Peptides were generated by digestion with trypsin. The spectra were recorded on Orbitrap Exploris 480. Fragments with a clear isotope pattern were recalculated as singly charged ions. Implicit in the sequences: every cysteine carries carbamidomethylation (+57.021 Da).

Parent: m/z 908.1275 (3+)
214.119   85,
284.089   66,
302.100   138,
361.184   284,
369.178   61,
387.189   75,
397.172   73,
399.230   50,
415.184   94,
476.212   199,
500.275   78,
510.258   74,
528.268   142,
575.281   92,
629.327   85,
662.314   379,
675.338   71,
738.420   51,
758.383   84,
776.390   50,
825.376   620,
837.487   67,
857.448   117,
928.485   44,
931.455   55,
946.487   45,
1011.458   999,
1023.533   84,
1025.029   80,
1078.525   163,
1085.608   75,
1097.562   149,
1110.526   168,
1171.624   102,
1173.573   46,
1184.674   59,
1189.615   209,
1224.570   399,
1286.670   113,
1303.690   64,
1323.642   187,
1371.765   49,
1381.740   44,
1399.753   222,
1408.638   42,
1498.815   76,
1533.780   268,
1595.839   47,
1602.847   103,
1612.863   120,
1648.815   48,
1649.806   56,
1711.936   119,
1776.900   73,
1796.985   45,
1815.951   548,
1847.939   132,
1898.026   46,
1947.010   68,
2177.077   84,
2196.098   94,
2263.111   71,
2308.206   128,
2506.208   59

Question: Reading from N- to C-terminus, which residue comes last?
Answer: R, arginine.

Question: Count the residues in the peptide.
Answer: Peptide length = 24 residues.

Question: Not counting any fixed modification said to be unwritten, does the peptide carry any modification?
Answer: Yes. Modification list: deamidation on N21.

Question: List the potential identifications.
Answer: EGDLLFTVAKDPIVNVWYSVN[Deamidated]GER
Probability: 99%

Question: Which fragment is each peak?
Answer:
214.119	internal-VN
284.089	b3-H2O
302.100	b3
361.184	y3
387.189	a4
397.172	b4-H2O
415.184	b4
476.212	y4
500.275	a5
510.258	b5-H2O
528.268	b5
575.281	y5
662.314	y6
675.338	b6
758.383	b7-H2O
776.390	b7
825.376	y7
857.448	b8-H2O
928.485	b9-H2O
946.487	b9
1011.458	y8
1110.526	y9
1189.615	b11
1224.570	y10
1286.670	b12
1323.642	y11
1371.765	a13
1381.740	b13-H2O
1399.753	b13
1498.815	b14
1533.780	y13
1595.839	b15-NH3
1612.863	b15
1648.815	y14
1649.806	y14 isotope
1711.936	b16
1776.900	y15
1847.939	y16
1898.026	b17
1947.010	y17
2308.206	y20